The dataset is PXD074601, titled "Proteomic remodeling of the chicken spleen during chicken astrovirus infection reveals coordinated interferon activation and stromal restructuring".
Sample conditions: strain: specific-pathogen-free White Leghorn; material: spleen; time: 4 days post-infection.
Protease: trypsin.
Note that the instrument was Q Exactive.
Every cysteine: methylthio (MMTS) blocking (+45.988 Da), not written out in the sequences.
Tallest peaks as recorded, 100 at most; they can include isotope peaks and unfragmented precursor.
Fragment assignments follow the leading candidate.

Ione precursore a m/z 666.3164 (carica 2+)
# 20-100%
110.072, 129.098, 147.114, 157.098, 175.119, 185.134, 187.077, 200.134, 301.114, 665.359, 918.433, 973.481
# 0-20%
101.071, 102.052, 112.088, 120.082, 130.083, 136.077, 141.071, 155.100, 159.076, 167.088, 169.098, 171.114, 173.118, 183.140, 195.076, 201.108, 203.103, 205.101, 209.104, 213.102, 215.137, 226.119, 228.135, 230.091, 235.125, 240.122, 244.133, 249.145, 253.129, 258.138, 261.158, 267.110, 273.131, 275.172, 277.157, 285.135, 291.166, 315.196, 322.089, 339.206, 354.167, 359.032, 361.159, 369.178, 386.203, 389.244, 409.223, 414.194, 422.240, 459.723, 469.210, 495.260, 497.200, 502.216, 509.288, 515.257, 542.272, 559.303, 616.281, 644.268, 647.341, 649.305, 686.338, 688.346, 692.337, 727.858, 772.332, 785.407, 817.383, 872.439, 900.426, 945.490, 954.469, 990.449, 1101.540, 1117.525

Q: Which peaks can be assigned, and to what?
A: y1 147.114 | y2 275.172 | y3 422.240 | y4 559.303 | y5 688.346 | y6 817.383 | y7 918.433 | y7(2+) 459.723 | b3 301.114 | b4 414.194 | b5 515.257 | y4-17 542.272 | y7-18 900.426 | a2 159.076 | a4 386.203 | TEEH internal 497.200 | Imm-Q 101.071 | Imm-H 110.072 | Imm-F 120.082

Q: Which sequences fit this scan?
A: ADNITEEHFQK [0.99]

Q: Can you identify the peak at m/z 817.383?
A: Identity of m/z 817.383: y6 - the last 6 residues (EEHFQK), charge 1+.

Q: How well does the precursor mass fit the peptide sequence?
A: Calculated m/z 666.3149 implies an error of +2.2 ppm.

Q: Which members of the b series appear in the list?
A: b3, b4 and b5.